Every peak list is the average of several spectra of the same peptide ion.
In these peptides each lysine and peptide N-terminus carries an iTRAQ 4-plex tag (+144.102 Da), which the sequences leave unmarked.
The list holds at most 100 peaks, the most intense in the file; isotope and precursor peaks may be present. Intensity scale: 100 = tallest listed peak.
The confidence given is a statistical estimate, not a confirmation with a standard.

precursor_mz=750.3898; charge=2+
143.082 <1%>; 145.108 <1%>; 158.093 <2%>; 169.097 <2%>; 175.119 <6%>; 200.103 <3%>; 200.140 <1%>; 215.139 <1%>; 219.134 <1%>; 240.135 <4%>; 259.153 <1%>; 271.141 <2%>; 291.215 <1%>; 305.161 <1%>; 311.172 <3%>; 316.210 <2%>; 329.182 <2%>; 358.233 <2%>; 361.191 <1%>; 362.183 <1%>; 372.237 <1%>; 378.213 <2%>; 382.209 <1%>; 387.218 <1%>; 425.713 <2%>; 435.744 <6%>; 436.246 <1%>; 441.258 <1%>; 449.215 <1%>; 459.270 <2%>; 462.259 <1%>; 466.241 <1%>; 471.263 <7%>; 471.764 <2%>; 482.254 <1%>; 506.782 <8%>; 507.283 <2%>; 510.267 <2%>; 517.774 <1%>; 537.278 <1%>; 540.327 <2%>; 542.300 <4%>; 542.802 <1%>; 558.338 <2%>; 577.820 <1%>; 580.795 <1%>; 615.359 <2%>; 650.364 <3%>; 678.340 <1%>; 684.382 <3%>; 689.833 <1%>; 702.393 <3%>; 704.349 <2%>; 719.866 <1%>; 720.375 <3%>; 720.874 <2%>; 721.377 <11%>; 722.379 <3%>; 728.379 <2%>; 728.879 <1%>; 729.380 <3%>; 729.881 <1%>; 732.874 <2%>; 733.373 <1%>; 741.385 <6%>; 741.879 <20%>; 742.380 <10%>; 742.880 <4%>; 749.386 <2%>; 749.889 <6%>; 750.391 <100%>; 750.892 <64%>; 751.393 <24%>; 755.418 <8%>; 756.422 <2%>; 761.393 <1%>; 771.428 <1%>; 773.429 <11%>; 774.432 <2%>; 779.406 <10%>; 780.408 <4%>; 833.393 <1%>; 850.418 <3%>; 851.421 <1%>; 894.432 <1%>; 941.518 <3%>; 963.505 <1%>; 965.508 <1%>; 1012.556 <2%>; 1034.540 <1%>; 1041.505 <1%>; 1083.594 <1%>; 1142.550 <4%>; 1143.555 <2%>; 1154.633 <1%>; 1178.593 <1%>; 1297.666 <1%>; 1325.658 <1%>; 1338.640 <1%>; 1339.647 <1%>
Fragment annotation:
175.119: y1 +R
466.241: y4 +SGF
537.278: y5 +A
650.364: y6 +I
779.406: y7 +E
894.432: y8 +D
1041.505: y9 +F
1142.550: y10 +T
358.233: b2 +GR
721.377: b5 +TFD
850.418: b6 +E
425.713: b6++
963.505: b7 +I
482.254: b7++
1034.540: b8 +A
517.774: b8++
1178.593: b10 +SG
1325.658: b11 +F
158.093: y1-NH3
305.161: y2-NH3
362.183: y3-NH3
449.215: y4-NH3
761.393: y7-H2O
704.349: b5-NH3
833.393: b6-NH3
580.795: b10-H2O++
1297.666: a11
741.385: p-H2O++
741.879: p-NH3++
750.391: p++
329.182: internal IASG
145.108: intact tag
722.379: b5 isotope
742.380: p-NH3++ isotope
742.880: p-NH3++ 2nd isotope
750.892: p++ isotope
751.393: p++ 2nd isotope
780.408: y7 isotope
851.421: b6 isotope
1143.555: y10 isotope
Interpretation: GRTFDEIASGFR
Posterior probability: 0.99
Not ruled out: none found
Elemental formula: C63[13C]3H102N19[15N]O20
Monoisotopic mass: 1498.7650 Da
Order not shown by the fragments: G1-R2, S9-G10

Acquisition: The sample under study is from Plasmodium falciparum. The experiment used HCD for fragmentation.